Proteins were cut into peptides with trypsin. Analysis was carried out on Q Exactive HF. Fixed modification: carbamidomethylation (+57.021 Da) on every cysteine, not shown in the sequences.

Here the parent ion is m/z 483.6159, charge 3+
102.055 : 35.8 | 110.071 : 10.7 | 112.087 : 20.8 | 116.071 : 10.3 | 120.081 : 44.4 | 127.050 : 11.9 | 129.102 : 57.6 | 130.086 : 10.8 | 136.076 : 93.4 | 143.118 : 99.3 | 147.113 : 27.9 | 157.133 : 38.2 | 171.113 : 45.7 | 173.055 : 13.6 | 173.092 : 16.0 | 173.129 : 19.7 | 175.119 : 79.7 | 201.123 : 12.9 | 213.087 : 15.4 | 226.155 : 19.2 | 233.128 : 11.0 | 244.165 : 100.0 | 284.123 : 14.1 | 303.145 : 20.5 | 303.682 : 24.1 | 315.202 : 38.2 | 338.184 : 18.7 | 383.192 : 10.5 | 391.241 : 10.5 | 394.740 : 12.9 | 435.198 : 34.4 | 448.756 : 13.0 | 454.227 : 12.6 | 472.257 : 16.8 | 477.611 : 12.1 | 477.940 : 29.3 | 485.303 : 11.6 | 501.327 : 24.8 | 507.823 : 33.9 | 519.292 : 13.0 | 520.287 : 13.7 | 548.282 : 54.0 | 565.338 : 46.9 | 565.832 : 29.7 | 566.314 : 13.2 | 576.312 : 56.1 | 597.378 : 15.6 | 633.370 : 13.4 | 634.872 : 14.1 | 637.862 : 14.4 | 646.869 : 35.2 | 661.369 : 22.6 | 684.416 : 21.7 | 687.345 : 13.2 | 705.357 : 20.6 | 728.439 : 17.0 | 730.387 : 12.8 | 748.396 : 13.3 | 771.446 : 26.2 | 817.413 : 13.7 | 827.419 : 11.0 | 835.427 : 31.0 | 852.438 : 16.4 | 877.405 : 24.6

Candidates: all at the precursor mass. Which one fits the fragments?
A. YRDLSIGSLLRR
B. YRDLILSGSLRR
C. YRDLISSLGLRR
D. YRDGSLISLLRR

Which one? C, YRDLISSLGLRR.

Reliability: confident
Ions assigned: 136.076 Imm-Y; 175.119 y1; 548.282 b4; 565.338 y10++; 435.198 b3; 507.823 y9++; 835.427 b7; 477.940 prec-NH3+++; 771.446 y7-NH3; 501.327 y4; 661.369 b5; 684.416 y6-NH3; 112.087 Imm-R-NH3; 303.145 b2-NH3; 597.378 y5-NH3; 637.862 b11++; 634.872 y11-NH3++; 817.413 b7-H2O; 520.287 a4; 633.370 a5; 748.396 b6; 394.740 y7++; 730.387 b6-H2O; 477.611 prec-H2O+++
Looks chimeric with: GLETAVGDEGGFAPK, charge 3, m/z 483.24; its peaks: 147.113 y1; 171.113 b2; 244.165 y2; 315.202 y3; 519.292 y5; 576.312 y6; 705.357 y7; 877.405 y9